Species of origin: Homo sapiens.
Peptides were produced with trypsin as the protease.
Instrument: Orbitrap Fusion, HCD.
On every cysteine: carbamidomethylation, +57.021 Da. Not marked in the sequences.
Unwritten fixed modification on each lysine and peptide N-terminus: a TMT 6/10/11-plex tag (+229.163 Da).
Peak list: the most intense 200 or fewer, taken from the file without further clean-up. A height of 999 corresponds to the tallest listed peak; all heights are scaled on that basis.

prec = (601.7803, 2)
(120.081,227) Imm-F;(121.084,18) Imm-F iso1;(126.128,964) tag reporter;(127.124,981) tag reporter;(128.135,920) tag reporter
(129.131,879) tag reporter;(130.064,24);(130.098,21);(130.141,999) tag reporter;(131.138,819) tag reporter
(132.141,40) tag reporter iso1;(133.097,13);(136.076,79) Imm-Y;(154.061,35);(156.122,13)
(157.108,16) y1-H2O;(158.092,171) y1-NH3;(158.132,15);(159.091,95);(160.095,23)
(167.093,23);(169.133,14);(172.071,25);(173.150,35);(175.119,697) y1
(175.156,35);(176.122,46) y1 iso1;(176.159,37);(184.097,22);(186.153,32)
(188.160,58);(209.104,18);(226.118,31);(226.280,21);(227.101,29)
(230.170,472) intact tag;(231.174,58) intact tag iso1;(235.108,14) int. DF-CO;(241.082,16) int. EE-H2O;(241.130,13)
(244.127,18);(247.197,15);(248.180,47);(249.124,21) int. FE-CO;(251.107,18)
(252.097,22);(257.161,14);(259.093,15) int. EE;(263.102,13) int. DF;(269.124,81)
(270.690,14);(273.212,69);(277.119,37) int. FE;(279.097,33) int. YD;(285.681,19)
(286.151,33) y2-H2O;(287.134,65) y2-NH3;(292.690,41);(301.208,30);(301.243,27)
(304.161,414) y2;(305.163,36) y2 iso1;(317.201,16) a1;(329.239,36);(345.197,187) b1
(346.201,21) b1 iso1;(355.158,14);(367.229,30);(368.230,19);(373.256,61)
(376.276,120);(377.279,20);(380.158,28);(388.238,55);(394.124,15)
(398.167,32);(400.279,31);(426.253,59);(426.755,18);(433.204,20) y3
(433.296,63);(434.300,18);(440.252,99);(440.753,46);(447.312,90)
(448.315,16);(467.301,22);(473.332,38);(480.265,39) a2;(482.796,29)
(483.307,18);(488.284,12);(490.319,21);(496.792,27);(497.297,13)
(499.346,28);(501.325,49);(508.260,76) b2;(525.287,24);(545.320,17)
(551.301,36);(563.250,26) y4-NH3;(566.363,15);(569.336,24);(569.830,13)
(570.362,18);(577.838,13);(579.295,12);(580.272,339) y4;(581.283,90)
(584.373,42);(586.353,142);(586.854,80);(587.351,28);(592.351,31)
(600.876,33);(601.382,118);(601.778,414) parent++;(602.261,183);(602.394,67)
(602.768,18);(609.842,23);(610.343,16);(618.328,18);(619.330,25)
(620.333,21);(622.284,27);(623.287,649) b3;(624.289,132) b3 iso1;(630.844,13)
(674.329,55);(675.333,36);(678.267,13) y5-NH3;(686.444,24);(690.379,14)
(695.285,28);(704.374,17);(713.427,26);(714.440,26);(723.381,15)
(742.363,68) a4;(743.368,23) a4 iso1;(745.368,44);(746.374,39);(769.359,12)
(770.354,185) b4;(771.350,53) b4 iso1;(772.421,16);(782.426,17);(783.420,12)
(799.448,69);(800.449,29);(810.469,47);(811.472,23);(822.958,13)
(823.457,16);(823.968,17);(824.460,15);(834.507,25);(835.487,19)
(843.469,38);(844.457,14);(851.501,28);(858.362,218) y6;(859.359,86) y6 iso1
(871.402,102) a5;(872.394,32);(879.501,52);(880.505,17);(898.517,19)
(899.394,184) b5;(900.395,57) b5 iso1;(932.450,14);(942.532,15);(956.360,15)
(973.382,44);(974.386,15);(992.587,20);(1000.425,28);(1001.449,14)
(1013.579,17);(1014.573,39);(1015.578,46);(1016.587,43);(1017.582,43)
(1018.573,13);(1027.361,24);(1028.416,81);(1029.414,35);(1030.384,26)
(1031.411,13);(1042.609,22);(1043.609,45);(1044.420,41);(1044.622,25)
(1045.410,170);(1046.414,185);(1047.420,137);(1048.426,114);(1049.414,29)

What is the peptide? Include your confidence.
DYDFEER - 0.99

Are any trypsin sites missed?
Count: 0.

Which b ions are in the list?
b1, b2, b3, b4 and b5.

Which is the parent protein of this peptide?
Zinc finger matrin-type protein 2 (ZMAT2, Q96NC0), residues 139 to 145.